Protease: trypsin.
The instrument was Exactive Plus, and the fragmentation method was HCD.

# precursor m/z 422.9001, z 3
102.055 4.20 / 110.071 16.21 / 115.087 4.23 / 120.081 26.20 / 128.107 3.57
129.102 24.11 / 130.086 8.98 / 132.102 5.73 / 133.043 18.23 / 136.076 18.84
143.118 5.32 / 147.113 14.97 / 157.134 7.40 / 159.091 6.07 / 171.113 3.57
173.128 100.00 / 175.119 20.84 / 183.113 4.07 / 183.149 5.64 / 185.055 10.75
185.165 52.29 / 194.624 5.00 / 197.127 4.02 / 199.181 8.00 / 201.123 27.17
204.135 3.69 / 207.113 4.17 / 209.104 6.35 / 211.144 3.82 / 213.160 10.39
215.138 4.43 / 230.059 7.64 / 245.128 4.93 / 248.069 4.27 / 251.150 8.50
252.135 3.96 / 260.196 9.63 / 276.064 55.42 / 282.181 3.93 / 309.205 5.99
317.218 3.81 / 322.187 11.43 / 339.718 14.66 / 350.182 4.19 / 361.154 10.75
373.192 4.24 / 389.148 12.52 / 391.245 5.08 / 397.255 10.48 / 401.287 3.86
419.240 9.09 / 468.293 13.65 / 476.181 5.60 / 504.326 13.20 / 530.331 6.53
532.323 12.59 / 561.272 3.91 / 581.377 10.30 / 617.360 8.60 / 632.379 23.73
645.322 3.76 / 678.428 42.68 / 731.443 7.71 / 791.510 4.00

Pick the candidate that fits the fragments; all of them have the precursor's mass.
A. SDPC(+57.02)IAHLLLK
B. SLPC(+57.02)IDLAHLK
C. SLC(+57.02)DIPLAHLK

C
Matched ions (b and y): 2 for A, 6 for B and 11 for C.

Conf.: very strong
Marked peaks: 110.071 is imm. H, 129.102 is y1-H2O, 130.086 is y1-NH3, 133.043 is imm. C(cam), 147.113 is y1, 173.128 is a2, 183.113 is b2-H2O, 201.123 is b2, 260.196 is y2, 282.181 is int(PLA), 322.187 is int(LAH), 339.718 is y6 2+, 361.154 is b3, 389.148 is int(LC(+57.02)D), 397.255 is y3, 419.240 is int(PLAH), 468.293 is y4, 476.181 is b4, 532.323 is int(PLAHL), 581.377 is y5, 678.428 is y6, 791.510 is y7